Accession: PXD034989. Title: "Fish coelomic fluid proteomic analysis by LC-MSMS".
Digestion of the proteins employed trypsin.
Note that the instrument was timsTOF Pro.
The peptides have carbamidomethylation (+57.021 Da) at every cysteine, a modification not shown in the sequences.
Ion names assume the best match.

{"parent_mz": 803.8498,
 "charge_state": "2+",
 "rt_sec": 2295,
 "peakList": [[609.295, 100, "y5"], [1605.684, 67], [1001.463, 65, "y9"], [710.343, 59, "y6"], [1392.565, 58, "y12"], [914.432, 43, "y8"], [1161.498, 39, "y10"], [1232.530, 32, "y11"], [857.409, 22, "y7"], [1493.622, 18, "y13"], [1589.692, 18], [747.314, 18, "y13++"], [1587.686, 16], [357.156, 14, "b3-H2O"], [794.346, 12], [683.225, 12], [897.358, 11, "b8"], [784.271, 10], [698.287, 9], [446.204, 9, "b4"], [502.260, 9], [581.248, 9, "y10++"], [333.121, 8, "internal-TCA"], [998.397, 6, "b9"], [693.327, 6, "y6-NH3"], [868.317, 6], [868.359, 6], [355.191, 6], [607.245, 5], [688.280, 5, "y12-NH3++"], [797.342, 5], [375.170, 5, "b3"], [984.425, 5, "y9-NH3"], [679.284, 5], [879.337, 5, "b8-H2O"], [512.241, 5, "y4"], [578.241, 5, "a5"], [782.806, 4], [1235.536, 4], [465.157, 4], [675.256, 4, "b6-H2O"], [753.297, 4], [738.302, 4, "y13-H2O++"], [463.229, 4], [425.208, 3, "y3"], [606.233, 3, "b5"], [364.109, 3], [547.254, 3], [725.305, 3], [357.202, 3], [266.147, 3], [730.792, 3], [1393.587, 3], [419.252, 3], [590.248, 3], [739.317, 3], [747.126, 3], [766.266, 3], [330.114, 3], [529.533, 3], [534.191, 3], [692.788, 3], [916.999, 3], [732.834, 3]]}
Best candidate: LTCACSGFTPSSYR (confident)
Theoretical neutral mass: 1605.6916 Da
Error: -4.1 ppm
Cleavages seen: 11 of 13
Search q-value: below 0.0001
Protein: Ig-like domain-containing protein (A0A9R1SHS0)